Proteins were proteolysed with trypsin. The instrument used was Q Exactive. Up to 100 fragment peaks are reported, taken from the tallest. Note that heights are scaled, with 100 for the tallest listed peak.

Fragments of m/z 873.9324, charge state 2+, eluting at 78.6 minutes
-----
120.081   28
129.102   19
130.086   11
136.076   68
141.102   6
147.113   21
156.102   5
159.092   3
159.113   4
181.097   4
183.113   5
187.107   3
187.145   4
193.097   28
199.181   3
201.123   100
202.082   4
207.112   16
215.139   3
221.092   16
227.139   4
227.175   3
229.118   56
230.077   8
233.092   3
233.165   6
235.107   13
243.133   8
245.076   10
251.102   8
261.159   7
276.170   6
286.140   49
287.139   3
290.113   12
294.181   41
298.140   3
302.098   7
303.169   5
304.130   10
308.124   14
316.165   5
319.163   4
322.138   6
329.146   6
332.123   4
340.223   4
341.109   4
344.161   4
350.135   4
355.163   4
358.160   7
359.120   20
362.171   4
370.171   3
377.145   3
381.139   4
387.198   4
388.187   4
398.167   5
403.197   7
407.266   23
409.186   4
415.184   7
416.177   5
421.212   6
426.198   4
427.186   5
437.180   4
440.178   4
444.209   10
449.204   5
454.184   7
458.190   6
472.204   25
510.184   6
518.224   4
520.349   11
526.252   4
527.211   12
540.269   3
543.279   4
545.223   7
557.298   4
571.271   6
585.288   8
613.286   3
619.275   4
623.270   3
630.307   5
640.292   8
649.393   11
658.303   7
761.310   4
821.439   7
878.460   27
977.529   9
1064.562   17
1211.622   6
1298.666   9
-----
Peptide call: DIGYSFSVGGDEIIFK
Confidence in the match: confident, 99%
Alternative assignments: -
Modifications: none
Formula: C81H119N17O26
Theoretical neutral mass: 1745.8512 Da
Explained intensity: 73%
Backbone bonds with an ion: 13 of 15
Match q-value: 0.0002
Stretches of unproven order: D1-I2, G10-D11
Fragment annotation: 120.081 (immonium F); 129.102 (y1-H2O); 130.086 (y1-NH3); 136.076 (immonium Y); 147.113 (y1); 159.113 (int(SV-CO)); 187.107 (int(SV)); 193.097 (int(GY-CO)); 199.181 (int(II-CO)); 201.123 (a2); 207.112 (int(SF-CO)); 215.139 (int(EI-CO)); 221.092 (int(GY)); 227.175 (int(II)); 229.118 (b2); 230.077 (int(GGD)); 233.092 (int(YS-H2O)); 233.165 (int(IF-CO)); 235.107 (int(SF)); 243.133 (int(EI)); 245.076 (int(DE)); 251.102 (int(YS)); 261.159 (int(IF)); 276.170 (y2-H2O); 286.140 (b3); 290.113 (int(GYS-H2O)); 294.181 (y2); 302.098 (int(GDE)); 304.130 (int(SFS-H2O)); 308.124 (int(GYS)); 322.138 (int(SFS)); 329.146 (int(VGGD)); 358.160 (int(DEI)); 359.120 (int(GGDE)); 407.266 (y3); 415.184 (int(GDEI)); 449.204 (b4); 518.224 (b5-H2O); 520.349 (y4); 649.393 (y5); 821.439 (y7); 878.460 (y8); 977.529 (y9); 1064.562 (y10); 1211.622 (y11); 1298.666 (y12)